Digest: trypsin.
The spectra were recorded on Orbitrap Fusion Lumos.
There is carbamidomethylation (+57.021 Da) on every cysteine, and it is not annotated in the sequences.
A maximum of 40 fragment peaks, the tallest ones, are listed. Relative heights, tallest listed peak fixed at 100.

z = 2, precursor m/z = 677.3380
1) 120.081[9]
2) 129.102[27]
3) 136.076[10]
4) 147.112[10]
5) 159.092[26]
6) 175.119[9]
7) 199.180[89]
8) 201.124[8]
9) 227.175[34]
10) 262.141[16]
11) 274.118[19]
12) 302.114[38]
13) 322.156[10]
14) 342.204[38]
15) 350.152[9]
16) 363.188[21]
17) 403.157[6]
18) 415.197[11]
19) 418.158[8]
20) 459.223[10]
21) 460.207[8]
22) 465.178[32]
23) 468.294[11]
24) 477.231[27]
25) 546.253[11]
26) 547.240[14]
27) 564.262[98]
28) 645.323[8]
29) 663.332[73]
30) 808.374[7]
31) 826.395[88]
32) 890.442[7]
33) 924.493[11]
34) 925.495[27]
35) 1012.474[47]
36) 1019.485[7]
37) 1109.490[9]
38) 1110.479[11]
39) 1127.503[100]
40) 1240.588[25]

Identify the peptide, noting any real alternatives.
ILDWYVSNTDK
How sure: 0.99

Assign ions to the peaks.
1127.503 [y(9)]; 564.262 [y(5)]; 199.180 [a(2)]; 826.395 [y(7)]; 663.332 [y(6)]; 1012.474 [y(8)]; 302.114 [DW internal]; 342.204 [b(3)]; 227.175 [b(2)]; 465.178 [DWY internal]; 129.102 [y(1)-H2O]; 477.231 [y(4)]; 159.092 [immonium W]; 1240.588 [y(10)]; 363.188 [y(3)]; 274.118 [y(5)-NH3^2]; 262.141 [y(2)]; 547.240 [y(5)-NH3]; 1110.479 [y(9)-NH3]; 546.253 [y(5)-H2O]; 415.197 [LDW internal]; 136.076 [immonium Y]; 459.223 [y(4)-H2O]; 147.112 [y(1)]; 322.156 [WY-CO internal]; 1109.490 [y(9)-H2O]; 350.152 [WY internal]; 460.207 [y(4)-NH3]; 418.158 [SNTD internal]; 645.323 [y(6)-H2O]

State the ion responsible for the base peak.
The peak at m/z 1127.503 comes from y(9), that is, the last 9 residues (DWYVSNTDK), charge 1+.

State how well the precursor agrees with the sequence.
The theoretical value, m/z 677.3379, yields a relative error of +0.2 ppm.

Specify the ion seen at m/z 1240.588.
The peak at m/z 1240.588 is the ion y(10), which here means the last 10 residues (LDWYVSNTDK), charge 1+.

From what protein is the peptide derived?
Transaldolase (g.24552, A0A1B6FT49, Cuerna arida), residues 192 to 202.